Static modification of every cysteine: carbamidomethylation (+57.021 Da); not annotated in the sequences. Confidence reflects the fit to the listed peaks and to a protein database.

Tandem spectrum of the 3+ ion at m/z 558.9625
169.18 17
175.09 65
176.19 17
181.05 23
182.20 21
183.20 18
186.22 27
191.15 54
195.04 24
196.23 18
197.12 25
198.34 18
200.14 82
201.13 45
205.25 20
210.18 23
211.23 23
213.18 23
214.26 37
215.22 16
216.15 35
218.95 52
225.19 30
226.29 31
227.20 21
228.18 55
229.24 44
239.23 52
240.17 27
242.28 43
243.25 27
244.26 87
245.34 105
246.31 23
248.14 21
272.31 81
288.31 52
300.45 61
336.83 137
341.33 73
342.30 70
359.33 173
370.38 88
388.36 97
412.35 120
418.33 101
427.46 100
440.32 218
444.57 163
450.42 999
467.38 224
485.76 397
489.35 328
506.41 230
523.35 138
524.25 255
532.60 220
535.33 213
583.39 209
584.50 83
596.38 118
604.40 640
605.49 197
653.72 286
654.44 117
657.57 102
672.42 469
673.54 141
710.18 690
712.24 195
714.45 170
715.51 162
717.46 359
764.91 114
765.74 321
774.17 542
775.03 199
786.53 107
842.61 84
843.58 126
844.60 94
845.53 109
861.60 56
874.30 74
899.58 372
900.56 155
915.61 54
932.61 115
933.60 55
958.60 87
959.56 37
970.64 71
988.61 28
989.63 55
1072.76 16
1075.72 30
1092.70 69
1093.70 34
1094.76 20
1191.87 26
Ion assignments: 175.09 -> y(1), 239.23 -> b(2)-H2O, 245.34 -> y(3)^2+, 370.38 -> b(3), 489.35 -> y(3), 583.39 -> b(5), 584.50 -> b(5) iso1, 596.38 -> y(9)^2+, 604.40 -> y(4), 605.49 -> y(4) iso1, 653.72 -> y(10)^2+, 710.18 -> y(11)^2+, 717.46 -> y(5), 774.17 -> y(12)^2+, 845.53 -> y(6), 932.61 -> y(7), 933.60 -> y(7) iso1, 958.60 -> b(8), 959.56 -> b(8) iso1, 1092.70 -> y(8), 1093.70 -> y(8) iso1
Peptide matches:
1) KQINVCSQLDWKR (0.99)
PTMs: only the fixed ones
Monoisotopic mass: 1673.8672 Da
Precursor mass error: -0.9 ppm
Bonds covered: 11 of 12
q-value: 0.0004
Protein: Nuclear pore complex protein Nup98-Nup96 (NUP98, P52948)
Protein's organism: Homo sapiens
Precursor neutral mass: 1673.866 Da

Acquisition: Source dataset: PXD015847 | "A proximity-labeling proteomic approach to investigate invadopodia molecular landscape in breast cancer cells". Source organism: Homo sapiens. Recorded for this sample: strain: MDA-MB-231; material: cells; extract: avidin pulldown of biotinylated proteins. Protease used: trypsin. These spectra were measured on LTQ Orbitrap Velos. Low-resolution MS/MS; allow 0.5 m/z on fragment masses.